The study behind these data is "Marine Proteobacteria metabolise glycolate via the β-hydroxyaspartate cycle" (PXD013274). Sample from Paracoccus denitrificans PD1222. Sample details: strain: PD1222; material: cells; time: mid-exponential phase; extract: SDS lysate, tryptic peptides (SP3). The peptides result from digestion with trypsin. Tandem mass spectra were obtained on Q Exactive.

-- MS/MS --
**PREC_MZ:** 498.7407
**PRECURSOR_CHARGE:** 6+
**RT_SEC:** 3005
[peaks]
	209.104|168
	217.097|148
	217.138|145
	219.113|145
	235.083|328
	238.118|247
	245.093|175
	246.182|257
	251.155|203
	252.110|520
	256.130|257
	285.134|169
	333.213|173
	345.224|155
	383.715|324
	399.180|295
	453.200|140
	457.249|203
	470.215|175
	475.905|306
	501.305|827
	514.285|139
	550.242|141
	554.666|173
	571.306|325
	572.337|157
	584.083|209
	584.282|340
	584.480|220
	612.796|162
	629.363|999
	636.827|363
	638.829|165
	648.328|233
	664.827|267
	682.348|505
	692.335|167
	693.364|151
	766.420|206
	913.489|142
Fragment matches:
internal HA: 209.104
b2+: 219.113
internal PAS-H2O: 238.118
y2+: 246.182
y5++: 251.155
internal NH: 252.110
internal PAS: 256.130
internal FH: 285.134
y3+: 333.213
y8++: 383.715
internal FNH: 399.180
y9++: 457.249
b4+: 470.215
y5+: 501.305
y11++: 571.306
y6+: 572.337
y7+: 629.363
y12++: 636.827
y18+++: 648.328
y13++: 693.364
y8+: 766.420
y9+: 913.489
Candidate: AFNHASGTQMHEGPHLMVEFHGAPASVK - probable
Modifications: none; Precursor error: +1.3 ppm; Explained intensity: 63%; Bonds covered: 13 of 27; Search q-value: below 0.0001; From protein: D-lactate dehydrogenase (cytochrome) (Pden_2187, A1B435); Order not shown by the fragments: A1-F2, N3-H4, A5-M10, H11-H15, V18-E19, P24-A25, V27-K28